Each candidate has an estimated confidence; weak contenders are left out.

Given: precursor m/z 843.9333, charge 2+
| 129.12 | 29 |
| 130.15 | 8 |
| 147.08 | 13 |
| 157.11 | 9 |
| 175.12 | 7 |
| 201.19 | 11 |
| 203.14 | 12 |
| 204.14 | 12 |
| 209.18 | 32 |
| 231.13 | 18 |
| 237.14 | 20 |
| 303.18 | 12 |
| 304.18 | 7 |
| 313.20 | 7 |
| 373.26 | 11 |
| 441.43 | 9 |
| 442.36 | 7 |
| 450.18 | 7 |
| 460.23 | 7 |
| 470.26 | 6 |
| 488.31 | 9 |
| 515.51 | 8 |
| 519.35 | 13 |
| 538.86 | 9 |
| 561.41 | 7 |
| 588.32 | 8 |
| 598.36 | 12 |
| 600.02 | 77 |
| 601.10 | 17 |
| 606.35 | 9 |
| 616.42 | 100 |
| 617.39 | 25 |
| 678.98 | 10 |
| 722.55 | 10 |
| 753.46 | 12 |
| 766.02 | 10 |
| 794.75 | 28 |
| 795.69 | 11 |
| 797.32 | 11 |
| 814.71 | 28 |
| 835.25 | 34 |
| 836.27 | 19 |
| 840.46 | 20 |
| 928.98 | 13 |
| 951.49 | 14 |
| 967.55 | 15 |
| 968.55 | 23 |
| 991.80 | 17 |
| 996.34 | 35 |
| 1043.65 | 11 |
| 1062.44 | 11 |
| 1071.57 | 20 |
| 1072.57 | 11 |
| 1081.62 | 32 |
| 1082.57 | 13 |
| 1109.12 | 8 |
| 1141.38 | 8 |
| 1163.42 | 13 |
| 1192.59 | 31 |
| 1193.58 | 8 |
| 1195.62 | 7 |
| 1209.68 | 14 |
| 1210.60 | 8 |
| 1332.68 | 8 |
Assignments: 147.08 = y1 +K, 519.35 = y4 +PFQ, 616.42 = y5 +P, 753.46 = y6 +H, 840.46 = y7 +S, 968.55 = y8 +Q, 1081.62 = y9 +L, 1209.68 = y10 +Q, 678.98 = y11 2+ +F, 722.55 = y12 2+ +S, 766.02 = y13 2+ +S, 157.11 = b2 +VG, 606.35 = b6, 1071.57 = b10, 598.36 = y5-H2O, 951.49 = y8-NH3, 313.20 = b4-H2O, 460.23 = b5-H2O, 588.32 = b6-H2O, 303.18 = a4, 450.18 = a5, 129.12 = a2 or y1-H2O, 835.25 = precursor-H2O 2+, 617.39 = y5 isotope, 1072.57 = b10 isotope, 1082.57 = y9 isotope, 1210.60 = y10 isotope
Match: VGSSFQLQSHPPFQK - high
Modifications: none
Elemental formula: C77H115N21O22
Calculated mass: 1685.8526 Da
Error: -0.3 ppm
Share of listed intensity explained: 46%
Protein: Centrosome-associated protein ALMS1 (Alms1, Q8K4E0)
Protein positions: 1798-1812
Protein's organism: Mus musculus

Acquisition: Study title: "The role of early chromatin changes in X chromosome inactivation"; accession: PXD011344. The sample is from Mus musculus. The sample: strain: TX1072 female embryonic stem cell line or derived clone; material: embryonic stem cell nuclear extract; extract: anti-FLAG immunoprecipitation, on-bead digest. Protease used: trypsin. Mass spectrometer Orbitrap Fusion, fragmentation HCD. MS2 resolution: low (0.5 m/z tolerance).